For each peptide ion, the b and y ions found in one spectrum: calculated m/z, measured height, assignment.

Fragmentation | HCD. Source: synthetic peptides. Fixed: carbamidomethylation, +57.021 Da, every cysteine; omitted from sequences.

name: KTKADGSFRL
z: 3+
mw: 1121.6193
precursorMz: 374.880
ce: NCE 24
peakList:
- [132.102, 4.2, "y1"]
- [215.145, 0.8, "b4++"]
- [218.139, 1.2, "y3++"]
- [230.150, 10.1, "b2"]
- [261.655, 3.9, "y4++"]
- [272.658, 7.7, "b5++"]
- [288.203, 3.9, "y2"]
- [290.166, 0.7, "y5++"]
- [347.680, 0.6, "y6++"]
- [358.245, 1.0, "b3"]
- [418.219, 0.7, "b8++"]
- [429.282, 2.1, "b4"]
- [435.271, 23.4, "y3"]
- [447.246, 12.2, "y8++"]
- [497.769, 100.0, "y9++"]
- [522.303, 15.1, "y4"]
- [544.309, 1.1, "b5"]
- [579.325, 42.8, "y5"]
- [601.330, 0.8, "b6"]
- [694.352, 13.3, "y6"]
- [765.389, 27.9, "y7"]

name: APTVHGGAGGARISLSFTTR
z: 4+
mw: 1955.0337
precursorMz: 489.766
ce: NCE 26
peakList:
- [169.097, 8.9, "b2"]
- [175.119, 3.0, "y1"]
- [253.640, 1.5, "b5++"]
- [262.645, 1.4, "y4++"]
- [270.145, 1.2, "b3"]
- [306.161, 0.9, "y5++"]
- [310.661, 4.9, "b7++"]
- [377.214, 10.6, "y3"]
- [446.249, 1.0, "y13+++"]
- [484.264, 1.6, "y15+++"]
- [506.272, 1.0, "b5"]
- [524.283, 8.5, "y4"]
- [529.950, 52.1, "y16+++"]
- [562.973, 16.0, "y17+++"]
- [573.312, 1.1, "b13++"]
- [576.330, 3.0, "y10++"]
- [596.655, 74.4, "y18+++"]
- [604.841, 5.4, "y11++"]
- [611.315, 9.6, "y5"]
- [616.828, 3.8, "b14++"]
- [620.315, 1.2, "b7"]
- [629.006, 100.0, "y19+++"]
- [633.352, 27.0, "y12++"]
- [668.870, 7.9, "y13++"]
- [673.370, 3.8, "b15++"]
- [697.381, 12.3, "y14++"]
- [716.886, 4.5, "b16++"]
- [725.892, 37.9, "y15++"]
- [794.421, 18.2, "y16++"]
- [843.955, 3.8, "y17++"]
- [924.515, 1.1, "y8"]

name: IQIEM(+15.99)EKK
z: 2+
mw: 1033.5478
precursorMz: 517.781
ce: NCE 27
peakList:
- [147.113, 10.1, "y1"]
- [242.150, 58.4, "b2"]
- [275.208, 10.1, "y2"]
- [355.234, 4.9, "b3"]
- [397.210, 2.9, "y6++"]
- [404.250, 1.2, "y3"]
- [461.239, 23.0, "y7++"]
- [484.277, 2.3, "b4"]
- [551.286, 5.4, "y4"]
- [631.312, 2.2, "b5"]
- [680.328, 23.4, "y5"]
- [760.355, 4.7, "b6"]
- [793.412, 100.0, "y6"]
- [888.450, 1.9, "b7"]
- [921.471, 11.1, "y7"]

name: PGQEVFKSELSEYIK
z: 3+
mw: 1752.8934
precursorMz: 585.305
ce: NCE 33
peakList:
- [147.113, 76.3, "y1"]
- [155.081, 28.8, "b2"]
- [260.197, 31.5, "y2"]
- [283.140, 56.0, "b3"]
- [320.171, 9.6, "y5++"]
- [412.183, 56.5, "b4"]
- [423.260, 27.0, "y3"]
- [437.227, 4.6, "b8++"]
- [501.748, 3.7, "b9++"]
- [511.251, 50.1, "b5"]
- [548.798, 17.7, "y9++"]
- [552.303, 12.1, "y4"]
- [558.290, 2.6, "b10++"]
- [622.332, 10.1, "y10++"]
- [639.335, 51.8, "y5"]
- [658.320, 35.7, "b6"]
- [666.328, 13.4, "b12++"]
- [671.866, 10.8, "y11++"]
- [736.388, 16.2, "y12++"]
- [752.419, 44.0, "y6"]
- [786.414, 7.8, "b7"]
- [800.417, 8.5, "y13++"]
- [828.928, 73.5, "y14++"]
- [881.461, 29.8, "y7"]
- [968.494, 100.0, "y8"]
- [1002.489, 7.6, "b9"]
- [1096.589, 24.3, "y9"]
- [1115.573, 3.9, "b10"]
- [1243.657, 19.5, "y10"]
- [1331.648, 4.6, "b12"]
- [1342.725, 3.1, "y11"]

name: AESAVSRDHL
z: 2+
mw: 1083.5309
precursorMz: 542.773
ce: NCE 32
peakList:
- [132.102, 5.4, "y1"]
- [201.087, 58.3, "b2"]
- [269.161, 8.7, "y2"]
- [288.119, 20.2, "b3"]
- [359.156, 8.3, "b4"]
- [363.698, 6.7, "y6++"]
- [399.217, 9.1, "y7++"]
- [442.733, 51.5, "y8++"]
- [458.225, 5.2, "b5"]
- [477.225, 17.9, "b9++"]
- [507.254, 14.8, "y9++"]
- [627.321, 67.6, "y5"]
- [726.389, 84.0, "y6"]
- [797.426, 29.9, "y7"]
- [816.385, 15.6, "b8"]
- [884.458, 100.0, "y8"]
- [953.444, 8.2, "b9"]
- [1013.501, 4.0, "y9"]

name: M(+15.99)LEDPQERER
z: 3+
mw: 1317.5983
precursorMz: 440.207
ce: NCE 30
peakList:
- [175.119, 3.9, "y1"]
- [230.635, 1.3, "y3++"]
- [261.127, 2.4, "b2"]
- [295.156, 0.3, "y4++"]
- [304.162, 1.1, "y2"]
- [359.186, 1.3, "y5++"]
- [390.169, 0.8, "b3"]
- [407.712, 100.0, "y6++"]
- [460.263, 0.8, "y3"]
- [465.225, 8.5, "y7++"]
- [505.196, 0.7, "b4"]
- [529.747, 19.1, "y8++"]
- [586.289, 9.5, "y9++"]
- [589.305, 0.2, "y4"]
- [717.364, 0.2, "y5"]
- [814.417, 0.3, "y6"]

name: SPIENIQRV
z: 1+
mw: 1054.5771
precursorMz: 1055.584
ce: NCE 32
peakList:
- [185.092, 9.1, "b2"]
- [274.187, 11.9, "y2"]
- [298.176, 16.8, "b3"]
- [402.246, 15.5, "y3"]
- [427.219, 31.7, "b4"]
- [515.330, 12.0, "y4"]
- [541.262, 69.4, "b5"]
- [629.373, 100.0, "y5"]
- [654.346, 51.8, "b6"]
- [758.416, 9.0, "y6"]
- [782.404, 14.2, "b7"]
- [871.500, 7.3, "y7"]
- [938.505, 49.0, "b8"]
- [968.552, 9.1, "y8"]

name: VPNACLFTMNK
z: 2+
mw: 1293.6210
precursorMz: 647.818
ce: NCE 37
peakList:
- [147.113, 43.5, "y1"]
- [197.128, 30.5, "b2"]
- [261.156, 100.0, "y2"]
- [311.171, 16.1, "b3"]
- [382.208, 14.4, "b4"]
- [392.196, 54.6, "y3"]
- [457.217, 4.8, "y7++"]
- [493.244, 75.1, "y4"]
- [542.239, 13.9, "b5"]
- [598.284, 41.4, "y10++"]
- [640.312, 80.9, "y5"]
- [655.323, 11.9, "b6"]
- [753.396, 51.0, "y6"]
- [802.392, 4.6, "b7"]
- [913.427, 50.2, "y7"]
- [984.464, 67.5, "y8"]
- [1098.507, 76.5, "y9"]
- [1195.560, 14.2, "y10"]

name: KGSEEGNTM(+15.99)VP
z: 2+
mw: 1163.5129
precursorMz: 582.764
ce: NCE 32
peakList:
- [116.071, 100.0, "y1"]
- [186.124, 0.6, "b2"]
- [215.139, 20.1, "y2"]
- [351.656, 1.2, "b7++"]
- [402.180, 18.0, "b8++"]
- [475.698, 11.6, "b9++"]
- [531.241, 2.8, "b5"]
- [588.262, 2.1, "b6"]
- [702.305, 9.5, "b7"]
- [803.353, 22.2, "b8"]
- [950.388, 41.4, "b9"]
- [1049.457, 26.0, "b10"]